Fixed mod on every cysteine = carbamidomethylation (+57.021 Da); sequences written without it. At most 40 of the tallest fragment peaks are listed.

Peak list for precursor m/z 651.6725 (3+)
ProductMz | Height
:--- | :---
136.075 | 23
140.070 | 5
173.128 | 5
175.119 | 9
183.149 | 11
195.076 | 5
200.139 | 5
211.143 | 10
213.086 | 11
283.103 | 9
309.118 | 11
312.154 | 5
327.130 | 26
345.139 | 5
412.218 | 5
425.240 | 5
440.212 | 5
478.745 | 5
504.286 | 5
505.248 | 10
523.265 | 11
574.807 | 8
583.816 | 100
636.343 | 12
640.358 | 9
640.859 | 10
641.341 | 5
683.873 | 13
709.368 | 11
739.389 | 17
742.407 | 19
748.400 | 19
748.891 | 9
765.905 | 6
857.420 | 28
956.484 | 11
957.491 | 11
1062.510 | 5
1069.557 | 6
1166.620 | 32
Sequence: ETNLESLPLVDTHSK[+114.0429]R (99%)
Modified residues: a diglycine remnant of ubiquitin on K15; Molecular formula: C82H137N25O30; Calculated monoisotopic mass: 1951.9963 Da; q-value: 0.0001; Protein's organism: Mus musculus; Observed mass: 1951.996 Da; Order taken from the database: E1-N3, S14-K15
Peak annotations: 175.12 y1 | 504.29 y3 | 641.34 y4 | 742.41 y5 | 857.42 y6 | 956.48 y7 | 478.75 y7++ | 1069.56 y8 | 1166.62 y9 | 583.82 y9++ | 640.36 y10++ | 683.87 y11++ | 748.40 y12++ | 345.14 b3 | 574.81 y9-H2O++ | 739.39 y12-H2O++ | 213.09 b2-H2O | 327.13 b3-H2O | 440.21 b4-H2O | 183.15 LP-CO internal | 211.14 LP internal | 425.24 PLVD internal | 640.86 y10++ isotope | 957.49 y7 isotope

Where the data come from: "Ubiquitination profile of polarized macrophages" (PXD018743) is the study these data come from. Sample species: Mus musculus. Experimental condition: material: macrophages; treatment: lipopolysaccharide; extract: K-ε-GG ubiquitin remnant peptide enrichment. Proteolytic enzyme: trypsin. MS instrument: Q Exactive | fragmentation: HCD.